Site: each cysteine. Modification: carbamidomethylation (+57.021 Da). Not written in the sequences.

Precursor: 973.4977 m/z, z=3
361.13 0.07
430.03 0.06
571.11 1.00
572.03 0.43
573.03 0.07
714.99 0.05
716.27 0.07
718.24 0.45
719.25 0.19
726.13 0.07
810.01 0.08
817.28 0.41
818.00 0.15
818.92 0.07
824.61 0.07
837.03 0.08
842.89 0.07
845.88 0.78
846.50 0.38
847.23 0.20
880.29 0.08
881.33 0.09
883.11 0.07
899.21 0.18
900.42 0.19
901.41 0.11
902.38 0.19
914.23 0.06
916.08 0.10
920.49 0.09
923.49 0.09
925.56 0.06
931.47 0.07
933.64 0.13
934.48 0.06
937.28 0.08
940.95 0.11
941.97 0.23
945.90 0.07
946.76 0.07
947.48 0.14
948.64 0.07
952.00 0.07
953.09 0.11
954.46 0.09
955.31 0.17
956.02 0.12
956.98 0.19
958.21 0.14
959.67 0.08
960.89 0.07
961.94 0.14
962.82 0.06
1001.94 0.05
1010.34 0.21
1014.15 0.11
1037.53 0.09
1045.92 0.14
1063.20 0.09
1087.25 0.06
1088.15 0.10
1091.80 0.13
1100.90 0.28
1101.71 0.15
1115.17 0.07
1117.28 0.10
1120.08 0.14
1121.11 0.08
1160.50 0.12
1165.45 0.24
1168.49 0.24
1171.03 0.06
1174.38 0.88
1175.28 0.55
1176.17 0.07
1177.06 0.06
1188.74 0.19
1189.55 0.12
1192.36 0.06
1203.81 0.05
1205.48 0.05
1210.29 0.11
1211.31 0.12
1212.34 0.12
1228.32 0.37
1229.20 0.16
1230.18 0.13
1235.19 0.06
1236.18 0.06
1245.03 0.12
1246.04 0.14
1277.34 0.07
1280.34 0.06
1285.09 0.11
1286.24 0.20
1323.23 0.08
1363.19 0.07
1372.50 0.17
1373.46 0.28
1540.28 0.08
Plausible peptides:
1. TATGVLGDLADTLGPSAGSM(+15.99)IQQFPLWR: 0.99
Molecular formula: C129H204N34O41S; Calculated mass: 2917.4644 Da; Error: +2.4 ppm; Bonds covered: 16 of 27; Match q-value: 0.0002; Observed mass: 2917.471 Da; Order not shown by the fragments: T1-A2, G4-V5, G7-D8, P15-S19, M20-Q23, P25-L26
Assignments: 361.13 -> y2, 430.03 -> b5, 571.11 -> y4, 572.03 -> y4+i, 714.99 -> b8, 718.24 -> y5, 719.25 -> y5+i, 817.28 -> y14²⁺, 842.89 -> b19²⁺, 845.88 -> y15²⁺, 881.33 -> b10-H2O, 899.21 -> b10, 902.38 -> y16²⁺, 953.09 -> y17²⁺, 1010.34 -> y18²⁺, 1014.15 -> b11, 1045.92 -> y19²⁺, 1091.80 -> b23-H2O²⁺, 1100.90 -> b23²⁺, 1165.45 -> b24-H2O²⁺, 1174.38 -> b24²⁺, 1188.74 -> y22²⁺, 1228.32 -> b13, 1229.20 -> b13+i, 1245.03 -> y23²⁺, 1323.23 -> y25²⁺, 1372.50 -> b27²⁺, 1373.46 -> y26²⁺

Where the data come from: Digestion protease: trypsin. Fragmentation type: CID. Fragment tolerance: 0.5 m/z.